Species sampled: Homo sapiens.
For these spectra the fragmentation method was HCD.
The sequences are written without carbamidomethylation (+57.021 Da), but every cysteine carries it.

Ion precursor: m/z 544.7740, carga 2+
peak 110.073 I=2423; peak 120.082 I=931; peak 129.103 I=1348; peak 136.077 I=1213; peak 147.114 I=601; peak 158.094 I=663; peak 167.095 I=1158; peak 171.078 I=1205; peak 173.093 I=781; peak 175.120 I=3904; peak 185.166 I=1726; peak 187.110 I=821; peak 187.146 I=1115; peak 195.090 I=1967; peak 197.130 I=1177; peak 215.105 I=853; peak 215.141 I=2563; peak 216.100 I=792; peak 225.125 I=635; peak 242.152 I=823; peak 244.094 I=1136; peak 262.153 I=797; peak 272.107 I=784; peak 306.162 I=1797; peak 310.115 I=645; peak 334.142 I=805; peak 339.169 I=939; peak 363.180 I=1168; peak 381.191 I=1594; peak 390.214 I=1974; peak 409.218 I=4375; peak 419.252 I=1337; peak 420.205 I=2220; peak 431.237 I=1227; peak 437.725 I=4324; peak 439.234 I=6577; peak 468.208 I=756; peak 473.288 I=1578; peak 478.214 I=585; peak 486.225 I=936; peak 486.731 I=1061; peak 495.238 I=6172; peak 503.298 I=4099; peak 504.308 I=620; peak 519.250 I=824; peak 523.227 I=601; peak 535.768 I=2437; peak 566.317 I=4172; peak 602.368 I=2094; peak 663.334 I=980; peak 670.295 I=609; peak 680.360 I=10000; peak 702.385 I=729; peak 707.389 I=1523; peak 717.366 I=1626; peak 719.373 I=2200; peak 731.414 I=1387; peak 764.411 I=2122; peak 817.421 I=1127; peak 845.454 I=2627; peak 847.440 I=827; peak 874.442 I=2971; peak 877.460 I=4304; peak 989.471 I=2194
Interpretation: VDGHNFIMR [99%]
Modified residues: none
Precursor mass error: +9.3 ppm
Matched intensity: 48%
Bonds covered: 8 of 8
Protein match: CMP-N-acetylneuraminate-beta-galactosamide-alpha-2,3-sialyltransferase 2 (ST3GAL2, Q16842)
Taxon: Homo sapiens
Measured neutral mass: 1087.533 Da
Residues the ladder does not order: none
Assigned peaks: 110.073 immonium H; 120.082 immonium F; 158.094 y1-NH3; 167.095 GH-CO internal; 175.120 y1; 187.110 a2; 195.090 GH internal; 215.105 b2; 306.162 y2; 310.115 DGH internal; 409.218 y6++; 419.252 y3; 437.725 y7++; 486.731 y8-NH3++; 495.238 y8++; 523.227 b5; 535.768 parent-H2O++; 566.317 y4; 663.334 y5-NH3; 670.295 b6; 680.360 y5; 817.421 y6; 874.442 y7; 989.471 y8